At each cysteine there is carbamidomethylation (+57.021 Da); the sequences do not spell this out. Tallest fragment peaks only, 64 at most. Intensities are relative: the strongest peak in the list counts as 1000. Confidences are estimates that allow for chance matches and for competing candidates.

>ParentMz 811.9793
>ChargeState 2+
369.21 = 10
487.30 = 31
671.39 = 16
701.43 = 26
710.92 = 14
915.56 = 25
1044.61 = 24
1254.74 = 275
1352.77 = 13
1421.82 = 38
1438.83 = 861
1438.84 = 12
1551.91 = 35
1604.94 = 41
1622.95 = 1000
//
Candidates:
#1 ALPSPIEK(+86.04)TISKPR: probable, 90%
Modifications: hydroxyisobutyrylation on K8
Formula: C73H127N19O22
Precursor mass error: +2.3 ppm
Cleavages seen: 8 of 13
Labelled peaks: {"1622.95": "p+", "1438.83": "y_12+", "1254.74": "y_10+", "1551.91": "y_13+", "487.30": "y_4+", "701.43": "y_6+", "915.56": "y_7+", "1044.61": "y_8+", "671.39": "y_11++", "710.92": "y_12-H2O++", "369.21": "b_4+"}

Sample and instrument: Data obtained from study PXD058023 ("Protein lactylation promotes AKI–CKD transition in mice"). The sample comes from Mus musculus. The proteins underwent trypsin digestion. The experiment used timsTOF Pro as its mass spectrometer. Multiply charged fragments may be listed at their singly charged m/z, since the data were charge-deconvoluted.